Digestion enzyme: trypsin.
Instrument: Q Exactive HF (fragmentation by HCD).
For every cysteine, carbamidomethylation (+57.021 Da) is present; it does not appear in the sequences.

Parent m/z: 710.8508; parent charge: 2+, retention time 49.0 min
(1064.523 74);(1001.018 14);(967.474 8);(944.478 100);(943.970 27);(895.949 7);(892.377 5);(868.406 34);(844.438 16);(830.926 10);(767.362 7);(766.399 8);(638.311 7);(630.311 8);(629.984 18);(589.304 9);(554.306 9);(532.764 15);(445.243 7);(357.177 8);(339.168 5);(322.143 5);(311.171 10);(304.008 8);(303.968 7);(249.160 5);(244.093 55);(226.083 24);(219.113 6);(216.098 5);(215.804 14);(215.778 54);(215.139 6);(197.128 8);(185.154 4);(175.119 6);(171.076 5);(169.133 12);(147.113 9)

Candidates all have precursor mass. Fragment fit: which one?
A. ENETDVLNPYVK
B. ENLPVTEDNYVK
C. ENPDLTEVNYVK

Which one? B, ENLPVTEDNYVK. Compare the matched b and y ions: 3 for A, 10 for B and 3 for C.

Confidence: almost certain, 99%
Ion assignments: y9 at 1064.523, b2 at 244.093, y7 at 868.406, b2-H2O at 226.083, y9^2 at 532.764, int PV-CO at 169.133, y10^2 at 589.304, y1 at 147.113, b3 at 357.177, int PV at 197.128, y8 at 967.474, y5 at 638.311, y6 at 767.362, a2 at 216.098, b3-H2O at 339.168